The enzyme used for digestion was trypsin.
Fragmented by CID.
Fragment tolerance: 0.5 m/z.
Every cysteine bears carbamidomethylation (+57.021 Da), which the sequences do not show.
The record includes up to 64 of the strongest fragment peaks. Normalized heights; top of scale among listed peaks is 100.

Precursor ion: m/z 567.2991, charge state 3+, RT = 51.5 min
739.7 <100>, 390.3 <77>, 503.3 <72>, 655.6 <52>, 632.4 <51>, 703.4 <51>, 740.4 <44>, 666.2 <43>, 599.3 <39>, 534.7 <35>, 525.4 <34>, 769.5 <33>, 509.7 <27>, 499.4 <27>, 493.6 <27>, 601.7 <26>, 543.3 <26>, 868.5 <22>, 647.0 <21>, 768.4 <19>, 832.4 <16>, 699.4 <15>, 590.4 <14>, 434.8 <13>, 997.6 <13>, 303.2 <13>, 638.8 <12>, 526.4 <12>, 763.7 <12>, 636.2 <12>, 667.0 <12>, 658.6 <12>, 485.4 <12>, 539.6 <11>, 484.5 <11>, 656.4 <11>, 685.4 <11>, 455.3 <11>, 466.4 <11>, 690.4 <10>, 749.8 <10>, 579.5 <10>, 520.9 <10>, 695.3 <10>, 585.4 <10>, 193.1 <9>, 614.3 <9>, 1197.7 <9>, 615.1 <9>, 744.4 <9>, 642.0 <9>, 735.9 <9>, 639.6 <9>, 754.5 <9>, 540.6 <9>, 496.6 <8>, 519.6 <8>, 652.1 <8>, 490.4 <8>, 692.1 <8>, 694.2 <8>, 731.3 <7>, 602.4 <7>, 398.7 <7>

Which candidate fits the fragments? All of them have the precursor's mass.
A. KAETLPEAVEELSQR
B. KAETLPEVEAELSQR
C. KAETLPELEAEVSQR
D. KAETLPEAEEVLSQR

B
Matched b and y ions per candidate: 15 for A, 21 for B, 10 for C and 16 for D.

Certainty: secure, 99%
Interpreted peaks: 303.2 is y2 | 390.3 is y3 | 434.8 is b8^2 | 466.4 is y8^2 | 490.4 is b9-H2O^2 | 499.4 is b9^2 | 503.3 is y4 | 525.4 is b5-H2O | 534.7 is b10^2 | 543.3 is b5 | 579.5 is y10^2 | 590.4 is b11-H2O^2 | 599.3 is b11^2 | 614.3 is y5-H2O | 632.4 is y5 | 636.2 is y11^2 | 647.0 is b12-H2O^2 | 655.6 is b12^2 | 685.4 is y6-H2O | 690.4 is b13-H2O^2 | 699.4 is b13^2 | 703.4 is y6 | 754.5 is b14-H2O^2 | 763.7 is b14^2 | 769.5 is b7 | 832.4 is y7 | 868.5 is b8 | 997.6 is b9 | 1197.7 is b11